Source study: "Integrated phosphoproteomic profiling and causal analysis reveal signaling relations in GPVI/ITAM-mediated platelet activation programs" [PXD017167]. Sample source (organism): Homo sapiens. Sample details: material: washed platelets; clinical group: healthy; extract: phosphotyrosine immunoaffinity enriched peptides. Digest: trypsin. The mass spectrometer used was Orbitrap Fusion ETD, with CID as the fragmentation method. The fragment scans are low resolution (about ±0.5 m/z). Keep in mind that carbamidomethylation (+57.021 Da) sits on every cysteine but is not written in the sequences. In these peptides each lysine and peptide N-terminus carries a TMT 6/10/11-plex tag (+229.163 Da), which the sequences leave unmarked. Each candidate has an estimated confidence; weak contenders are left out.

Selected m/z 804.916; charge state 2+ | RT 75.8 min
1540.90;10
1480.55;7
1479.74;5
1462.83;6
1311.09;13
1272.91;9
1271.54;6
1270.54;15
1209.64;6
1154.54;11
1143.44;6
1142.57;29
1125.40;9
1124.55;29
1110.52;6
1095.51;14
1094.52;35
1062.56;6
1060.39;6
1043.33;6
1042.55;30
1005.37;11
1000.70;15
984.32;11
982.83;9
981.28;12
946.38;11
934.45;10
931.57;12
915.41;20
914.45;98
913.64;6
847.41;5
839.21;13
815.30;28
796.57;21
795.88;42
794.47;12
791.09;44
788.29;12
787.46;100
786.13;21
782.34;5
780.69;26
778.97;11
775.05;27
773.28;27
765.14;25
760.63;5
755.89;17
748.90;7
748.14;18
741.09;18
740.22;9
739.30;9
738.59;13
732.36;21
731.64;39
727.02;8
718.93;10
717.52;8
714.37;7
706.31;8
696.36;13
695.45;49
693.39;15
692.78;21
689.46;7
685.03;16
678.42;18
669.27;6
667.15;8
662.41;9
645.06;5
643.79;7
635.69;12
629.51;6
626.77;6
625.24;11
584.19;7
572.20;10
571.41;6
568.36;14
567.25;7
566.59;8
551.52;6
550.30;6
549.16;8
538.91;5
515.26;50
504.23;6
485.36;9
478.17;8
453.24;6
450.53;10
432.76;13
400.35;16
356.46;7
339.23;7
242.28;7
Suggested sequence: no confident match
Observed mass: 1607.817 Da